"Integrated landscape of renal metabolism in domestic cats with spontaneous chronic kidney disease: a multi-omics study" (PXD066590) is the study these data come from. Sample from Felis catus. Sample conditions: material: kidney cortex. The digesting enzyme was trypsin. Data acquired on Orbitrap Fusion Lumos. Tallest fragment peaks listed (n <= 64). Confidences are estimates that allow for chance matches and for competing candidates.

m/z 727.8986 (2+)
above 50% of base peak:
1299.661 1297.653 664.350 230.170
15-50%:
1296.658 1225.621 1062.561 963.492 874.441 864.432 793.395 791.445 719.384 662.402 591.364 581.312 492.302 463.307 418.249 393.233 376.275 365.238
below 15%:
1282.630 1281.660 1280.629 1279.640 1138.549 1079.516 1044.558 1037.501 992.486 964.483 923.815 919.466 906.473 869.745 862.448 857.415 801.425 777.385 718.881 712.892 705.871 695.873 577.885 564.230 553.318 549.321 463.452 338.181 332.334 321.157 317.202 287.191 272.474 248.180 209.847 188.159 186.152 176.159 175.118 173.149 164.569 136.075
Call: (tmt)-YVGDEAQSK(tmt), high, 99%
Modified residues: a TMT 6/10/11-plex tag on the N-terminus and a TMT 6/10/11-plex tag on K9; Chemical formula: C58[13C]8H105N13[15N]2O21; Intensity explained: 52%; Observed mass: 1453.783 Da; Cleavage: one end was not made by the enzyme
Fragment annotation: 136.075 [Imm-Y], 230.170 [intact tag], 365.238 [a1], 376.275 [y1], 393.233 [b1], 463.307 [y2], 492.302 [b2], 549.321 [b3], 591.364 [y3], 662.402 [y4], 664.350 [b4], 719.384 [precursor-NH3++], 791.445 [y5], 793.395 [b5], 864.432 [b6], 906.473 [y6], 963.492 [y7], 992.486 [b7], 1044.558 [y8-H2O], 1062.561 [y8], 1079.516 [b8]